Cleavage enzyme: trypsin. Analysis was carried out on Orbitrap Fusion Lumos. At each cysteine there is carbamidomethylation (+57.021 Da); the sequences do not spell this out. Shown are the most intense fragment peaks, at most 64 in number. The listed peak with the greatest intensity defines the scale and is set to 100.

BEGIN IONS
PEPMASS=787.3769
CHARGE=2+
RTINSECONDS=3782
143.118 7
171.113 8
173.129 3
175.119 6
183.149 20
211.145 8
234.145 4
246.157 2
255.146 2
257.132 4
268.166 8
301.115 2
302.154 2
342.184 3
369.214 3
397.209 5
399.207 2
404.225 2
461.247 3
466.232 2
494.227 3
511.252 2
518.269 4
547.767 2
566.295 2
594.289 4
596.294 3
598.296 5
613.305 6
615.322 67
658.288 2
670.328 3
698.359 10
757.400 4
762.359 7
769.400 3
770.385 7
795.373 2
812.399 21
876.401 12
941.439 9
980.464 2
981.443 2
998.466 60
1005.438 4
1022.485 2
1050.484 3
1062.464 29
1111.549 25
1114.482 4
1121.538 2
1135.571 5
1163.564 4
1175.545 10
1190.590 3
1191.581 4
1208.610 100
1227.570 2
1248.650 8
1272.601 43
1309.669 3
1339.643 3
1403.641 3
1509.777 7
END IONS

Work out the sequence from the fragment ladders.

Given a precursor m/z of 787.3769 and a charge of 2+, the neutral mass equals 1572.739 Da.

From the C-terminus, the y series, with water plus one proton (19.018) as its origin:
y1 175.119: +156.101 = R
y2 246.157: +71.038 = A
y4 404.225: +158.068 = a gap that fits A + S, or G + T (order open)
y5 461.247: +57.022 = G
y6 518.269: +57.022 = G
y7 615.322: +97.053 = P
y8 762.359: +147.037 = M(+15.99)
y9 876.401: +114.042 = N
y10 1005.438: +129.037 = E
y11 1062.464: +57.026 = G
y12 1175.545: +113.081 = L/I
y13 1272.601: +97.056 = P
y14 1403.641: +131.040 = M
MH+ minus the last y ion: 170.11 = a gap that fits A + V, or G + L/I (order open)

Start at 1.007 (a proton) and follow the b series from the N-terminus:
b2 171.113: +170.106 = a gap that fits A + V, or G + L/I (order open)
b3 302.154: +131.041 = M
b4 399.207: +97.053 = P
b ion 698.359: +299.152 = a gap that fits L/I + W (order open)
b ion 812.399: +114.040 = N

Result: <170.106>MPLGENM[Oxidation]PGG<158.068>AR, incomplete where a mass is shown. I and L are not distinguished.

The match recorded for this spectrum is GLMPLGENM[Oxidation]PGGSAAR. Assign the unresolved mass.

The gap of 170.106 is GL, calculated 170.106.
The gap of 158.068 is SA, calculated 158.069.
Calculated mass 1572.739 Da; observed 1572.739 Da.

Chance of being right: 99%
Peak annotations: 143.12 a(2), 171.11 b(2), 175.12 y(1), 183.15 int. PL-CO, 211.15 int. PL, 246.16 y(2), 268.17 int. PLG, 301.12 int. GEN, 302.15 b(3), 342.18 int. LMP, 397.21 int. PLGE, 399.21 b(4), 404.23 y(4), 461.25 y(5), 511.25 int. PLGEN, 518.27 y(6), 598.30 y(7)-NH3, 615.32 y(7), 658.29 int. PLGENM[Oxidation], 698.36 b(7), 762.36 y(8), 795.37 b(8)-NH3, 812.40 b(8), 876.40 y(9), 941.44 y(10)-CH4SO, 998.47 y(11)-CH4SO, 1005.44 y(10), 1062.46 y(11), 1111.55 y(12)-CH4SO, 1175.55 y(12), 1208.61 y(13)-CH4SO, 1272.60 y(13), 1339.64 y(14)-CH4SO, 1403.64 y(14)